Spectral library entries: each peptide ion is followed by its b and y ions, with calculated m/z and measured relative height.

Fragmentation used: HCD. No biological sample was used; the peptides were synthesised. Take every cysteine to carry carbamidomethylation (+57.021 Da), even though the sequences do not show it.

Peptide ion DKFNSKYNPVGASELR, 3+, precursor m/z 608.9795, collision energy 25
175.1190	2	y1
244.1292	13	b2
288.2030	11	y2
391.1976	5	b3
414.7323	29	y8 2+
417.2456	2	y3
471.7538	4	y9 2+
499.2405	5	b8 2+
504.2776	7	y4
505.2405	2	b4
547.7669	11	b9 2+
575.3148	10	y5
592.2725	2	b5
597.3011	39	b10 2+
617.3329	4	y11 2+
625.8118	3	b11 2+
632.3362	100	y6
660.8489	6	y12 2+
717.8704	22	y13 2+
720.3675	2	b6
731.4046	6	y7
769.3677	7	b14 2+
791.4046	51	y14 2+
828.4574	19	y8
883.4308	3	b7
942.5003	3	y9
997.4738	10	b8
1105.5636	2	y10

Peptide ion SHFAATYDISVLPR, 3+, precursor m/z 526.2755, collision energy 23
175.1190	3	y1
225.0982	5	b2
242.6657	2	y4 2+
272.1717	13	y2
286.1818	6	y5 2+
308.1479	1	b6 2+
342.7238	6	y6 2+
372.1666	3	b3
385.2558	51	y3
389.6796	3	b7 2+
443.2037	3	b4
447.1931	26	b8 2+
484.3242	78	y4
503.7351	10	b9 2+
514.2408	9	b5
547.2511	34	b10 2+
571.3562	100	y5
596.7853	3	b11 2+
615.2885	16	b6
684.4403	9	y6
778.3519	6	b7
799.4672	6	y7
893.3788	82	b8
1006.4629	8	b9
1093.4949	5	b10

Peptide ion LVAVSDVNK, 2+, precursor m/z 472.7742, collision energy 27
147.1128	9	y1
213.1598	37	b2
261.1557	6	y2
284.1969	10	b3
360.2242	5	y3
416.2322	2	y8 2+
475.2511	3	y4
562.2831	20	y5
661.3515	17	y6
732.3887	100	y7
831.4570	10	y8

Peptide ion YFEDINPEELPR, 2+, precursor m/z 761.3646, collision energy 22
175.1190	2	y1
272.1717	24	y2
311.1390	37	b2
370.7005	1	y6 2+
385.2558	15	y3
427.7220	1	y7 2+
440.1816	14	b3
484.2640	1	y8 2+
514.2984	6	y4
541.7775	1	y9 2+
555.2086	30	b4
606.2988	10	y10 2+
643.3409	3	y5
668.2926	29	b5
679.8329	10	y11 2+
740.3937	100	y6
782.3356	26	b6
854.4366	86	y7
879.3883	1	b7
967.5208	16	y8
1008.4309	1	b8
1082.5476	25	y9
1137.4735	5	b9
1211.5902	42	y10
1250.5576	6	b10
1347.6104	1	b11
1358.6587	2	y11

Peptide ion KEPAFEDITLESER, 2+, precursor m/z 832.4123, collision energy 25
175.1190	4	y1
258.1448	9	b2
304.1616	1	y2
355.1976	1	b3
391.1936	6	y3
426.2347	5	b4
520.2361	5	y4
573.3031	5	b5
619.7986	1	y10 2+
633.3203	4	y5
702.3457	2	b6
703.8436	100	y12 2+
734.3679	12	y6
768.3648	11	y13 2+
817.3727	4	b7
847.4520	9	y7
930.4567	2	b8
962.4789	10	y8
1031.5044	1	b9
1091.5215	9	y9
1238.5900	9	y10
1309.6271	3	y11
1406.6798	19	y12

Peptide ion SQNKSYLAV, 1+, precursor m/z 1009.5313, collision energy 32
216.0979	100	b2
330.1408	46	b3
458.2358	57	b4
545.2678	82	b5
708.3311	56	b6
794.4407	15	y7
821.4152	64	b7
892.4523	38	b8

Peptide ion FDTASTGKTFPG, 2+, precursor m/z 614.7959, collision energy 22
173.0921	100	y2
263.1026	18	b2
320.1605	5	y3
364.1503	14	b3
421.2082	1	y4
435.1874	7	b4
455.2193	1	b9 2+
483.7482	6	y10 2+
522.2195	5	b5
528.7535	2	b10 2+
541.2617	1	y11 2+
549.3031	2	y5
577.2798	4	b11 2+
606.3246	23	y6
623.2672	2	b6
680.2886	1	b7
707.3723	16	y7
794.4043	43	y8
808.3835	2	b8
865.4414	15	y9
909.4312	8	b9
966.4891	16	y10
1056.4996	73	b10
1081.5160	4	y11

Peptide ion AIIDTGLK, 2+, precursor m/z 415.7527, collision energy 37
147.1128	41	y1
185.1284	27	b2
260.1969	24	y2
317.2183	32	y3
418.2660	100	y4
533.2930	48	y5
646.3770	65	y6
759.4611	2	y7

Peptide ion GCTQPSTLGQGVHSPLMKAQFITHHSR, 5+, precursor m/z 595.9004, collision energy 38
175.1190	73	y1
218.0594	73	b2
262.1510	37	y2
268.6380	20	y4 2+
319.1071	22	b3
319.1619	14	y5 2+
399.2099	61	y3
447.1656	10	b4
449.2381	8	y7 2+
513.2674	12	y8 2+
536.2688	77	y4
548.7859	16	y9 2+
612.8334	33	y10 2+
637.3165	100	y5
678.3537	26	y11 2+
711.0375	19	y19 3+
750.4006	76	y6
780.3927	14	b22 3+
783.4221	62	y13 2+
811.4254	23	y22 3+
826.9381	42	y14 2+
886.4625	16	y24 3+
895.4676	30	y15 2+
897.4689	76	y7
973.5125	17	y17 2+
1025.5276	37	y8
1096.5647	60	y9
1224.6597	20	y10
1355.7001	12	y11
1565.8369	14	y13

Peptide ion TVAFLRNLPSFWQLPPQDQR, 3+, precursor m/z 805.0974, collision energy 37
175.1190	9	y1
201.1234	15	b2
272.1605	7	b3
303.1775	48	y2
322.1616	7	y5 2+
370.6879	20	y6 2+
546.2631	5	y4
643.3158	23	y5
740.3686	100	y6
802.4570	9	b7
837.4617	3	b14 2+
853.4526	20	y7
915.5411	17	b8
981.5112	8	y8
1099.6259	7	b10
1246.6942	22	b11
1401.6909	4	y11
1432.7736	6	b12
1560.8322	5	b13

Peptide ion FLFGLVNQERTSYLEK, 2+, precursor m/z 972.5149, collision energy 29
147.1128	35	y1
261.1598	56	b2
276.1554	41	y2
389.2395	32	y3
408.2282	10	b3
465.2496	30	b4
552.3028	13	y4
578.3337	23	b5
634.3175	6	y10 2+
639.3348	10	y5
677.4021	10	b6
683.8517	9	y11 2+
696.8671	4	b12 2+
740.3825	17	y6
740.3937	17	y12 2+
768.9045	34	y13 2+
778.3988	6	b13 2+
834.9409	6	b14 2+
842.4387	100	y14 2+
896.4836	20	y7
898.9807	24	y15 2+
899.4622	31	b15 2+
1025.5262	17	y8
1048.5463	6	b9
1153.5848	17	y9
1204.6473	12	b10
1267.6277	73	y10
1305.6949	5	b11
1366.6962	58	y11
1392.7271	13	b12
1479.7802	14	y12
1536.8016	34	y13
1555.7904	24	b13
1668.8744	28	b14
1683.8701	22	y14
1797.9170	21	b15

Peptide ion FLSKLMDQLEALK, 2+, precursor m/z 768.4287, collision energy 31
147.1128	36	y1
260.1969	27	y2
261.1598	47	b2
331.2340	32	y3
348.1918	15	b3
460.2766	21	y4
476.2867	13	b4
482.2520	4	b8 2+
538.7941	5	b9 2+
573.3607	12	y5
589.3708	32	b5
594.8365	31	y10 2+
603.3154	9	b10 2+
638.3525	70	y11 2+
694.8945	21	y12 2+
701.4192	37	y6
720.4113	12	b6
816.4462	46	y7
835.4382	19	b7
947.4866	100	y8
963.4968	12	b8
1060.5707	99	y9
1076.5809	7	b9
1188.6656	19	y10
1205.6234	8	b10
1275.6978	50	y11
1276.6606	31	b11
1388.7817	1	y12
1389.7446	4	b12